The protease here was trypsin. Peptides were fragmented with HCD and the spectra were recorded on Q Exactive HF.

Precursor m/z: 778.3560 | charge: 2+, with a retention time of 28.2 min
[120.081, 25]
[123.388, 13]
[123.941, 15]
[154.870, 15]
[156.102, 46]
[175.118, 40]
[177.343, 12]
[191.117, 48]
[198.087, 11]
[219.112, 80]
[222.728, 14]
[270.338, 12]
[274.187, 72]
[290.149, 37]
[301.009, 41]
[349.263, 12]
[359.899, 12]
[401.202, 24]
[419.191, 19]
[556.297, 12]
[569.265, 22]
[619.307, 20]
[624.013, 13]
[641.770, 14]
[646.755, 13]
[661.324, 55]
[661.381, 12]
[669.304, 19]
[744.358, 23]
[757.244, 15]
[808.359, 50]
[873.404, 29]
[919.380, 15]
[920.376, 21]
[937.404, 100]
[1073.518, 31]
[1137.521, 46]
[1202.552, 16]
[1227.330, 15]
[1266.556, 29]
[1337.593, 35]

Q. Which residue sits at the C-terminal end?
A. R, arginine.

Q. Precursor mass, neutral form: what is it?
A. Taking the proton mass 1.00728 off the m/z and then multiplying by 2 gives 1554.697 Da.

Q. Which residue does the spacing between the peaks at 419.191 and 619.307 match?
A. A gap of 200.116 fits lysine (K) with lactylation, residue mass 200.116.

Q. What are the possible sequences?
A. AFAEK(+72.02)EM(+15.99)GTNDVR (90%)

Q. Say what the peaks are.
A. 937.404 = y8; 219.112 = b2; 274.187 = y2; 661.324 = y6; 808.359 = y7; 191.117 = a2; 1137.521 = y9; 175.118 = y1; 290.149 = b3; 1337.593 = y11; 1073.518 = y9-CH4SO; 873.404 = y8-CH4SO; 1266.556 = y10; 120.081 = imm(F); 401.202 = internal AEK(+72.02); 744.358 = y7-CH4SO; 569.265 = y9++; 920.376 = y8-NH3; 619.307 = b5; 669.304 = y11++; 419.191 = b4; 641.770 = b11++

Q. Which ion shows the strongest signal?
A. What appears at m/z 937.404 is y8, namely the last 8 residues (EMGTNDVR), charge 1+.

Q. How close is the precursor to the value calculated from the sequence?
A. The error is -0.6 ppm relative to the theoretical m/z of 778.3565.

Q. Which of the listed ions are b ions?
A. b2, b3, b4, b5 and b11.